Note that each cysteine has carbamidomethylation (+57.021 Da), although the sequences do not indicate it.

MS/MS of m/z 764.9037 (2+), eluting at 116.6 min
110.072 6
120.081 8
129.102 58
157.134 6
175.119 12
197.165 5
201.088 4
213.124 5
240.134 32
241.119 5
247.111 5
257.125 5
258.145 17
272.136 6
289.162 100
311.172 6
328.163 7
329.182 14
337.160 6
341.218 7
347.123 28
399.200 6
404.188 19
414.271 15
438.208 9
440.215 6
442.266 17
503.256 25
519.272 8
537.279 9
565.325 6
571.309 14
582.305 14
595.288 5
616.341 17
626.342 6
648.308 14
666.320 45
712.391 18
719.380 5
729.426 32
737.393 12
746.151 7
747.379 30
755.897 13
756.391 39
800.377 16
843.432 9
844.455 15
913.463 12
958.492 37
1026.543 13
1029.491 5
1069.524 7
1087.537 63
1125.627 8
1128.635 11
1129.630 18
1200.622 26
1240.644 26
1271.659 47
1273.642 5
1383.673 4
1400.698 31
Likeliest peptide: KEAIENDLIVDNR
Confidence: more likely than not, 65%
Next best: KEALENDLIVDNR - less likely, 35%
Mass alone cannot separate the I and L versions.
Observed mass: 1527.793 Da
Peak annotations (top candidate): y1 (175.119), int EA (201.088), b2-H2O (240.134), b2-NH3 (241.119), b2 (258.145), y2-NH3 (272.136), y2 (289.162), b3-H2O (311.172), b3 (329.182), y3 (404.188), a4 (414.271), b4 (442.266), y4 (503.256), b5 (571.309), y5 (616.341), y6 (729.426), precursor-H2O^2 (755.897), precursor-NH3^2 (756.391), b7 (800.377), y7 (844.455), b8 (913.463), y8 (958.492), b9 (1026.543), y9-H2O (1069.524), y9 (1087.537), y10 (1200.622), b11 (1240.644), y11 (1271.659), y12-NH3 (1383.673), y12 (1400.698)

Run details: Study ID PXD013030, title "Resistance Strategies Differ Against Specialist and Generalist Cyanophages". The protein sample was treated with trypsin for digestion. Instrument: Q Exactive; fragmentation: HCD.